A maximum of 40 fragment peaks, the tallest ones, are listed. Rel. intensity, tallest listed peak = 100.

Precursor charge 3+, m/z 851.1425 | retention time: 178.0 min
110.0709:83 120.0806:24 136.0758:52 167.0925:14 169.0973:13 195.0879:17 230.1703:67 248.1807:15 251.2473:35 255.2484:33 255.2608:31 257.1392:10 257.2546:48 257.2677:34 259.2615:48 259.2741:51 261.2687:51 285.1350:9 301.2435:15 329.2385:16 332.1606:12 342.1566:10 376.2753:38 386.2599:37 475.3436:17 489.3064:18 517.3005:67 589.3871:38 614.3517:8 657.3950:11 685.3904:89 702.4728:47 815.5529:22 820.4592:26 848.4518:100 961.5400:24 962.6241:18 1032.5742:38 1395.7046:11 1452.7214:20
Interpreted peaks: {"376.2753": "y1", "475.3436": "y2", "589.3871": "y3", "702.4728": "y4", "815.5529": "y5", "962.6241": "y6", "329.2385": "b1", "386.2599": "b2", "517.3005": "b3", "614.3517": "b4", "685.3904": "b5", "848.4518": "b6", "961.5400": "b7", "1032.5742": "b8", "1395.7046": "b11", "301.2435": "a1", "489.3064": "a3", "657.3950": "a5", "820.4592": "a6", "167.0925": "internal GH-CO", "169.0973": "internal PA", "195.0879": "internal GH", "257.1392": "internal HF-CO", "285.1350": "internal HF", "332.1606": "internal PAY", "342.1566": "internal GHF", "110.0709": "imm. H", "120.0806": "imm. F", "136.0758": "imm. Y", "230.1703": "tag ion"}
Peptide matches: {"(+229.16)-VGMPAYIAFTDGHFLLNVK(+229.16)": "99%"}
Molecular formula: C115[13C]8H189N25[15N]2O29S | Bond coverage: 15 of 18 | From protein: Cadherin domain-containing protein (MGAL_10B071601, A0A8B6GW69) | Precursor neutral mass: 2550.406 Da

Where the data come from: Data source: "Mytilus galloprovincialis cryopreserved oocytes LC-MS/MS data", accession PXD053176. Taxon: Mytilus galloprovincialis. Sample details: material: oocytes; multiplexed conditions: seawater control, DMSO 1.5 M, ethylene glycol 1.5 M, each cryoprotectant with flash freezing or monitored slow freezing; fraction: 8. Digestion of the proteins employed trypsin. Tandem mass spectra were obtained on LTQ Orbitrap Elite.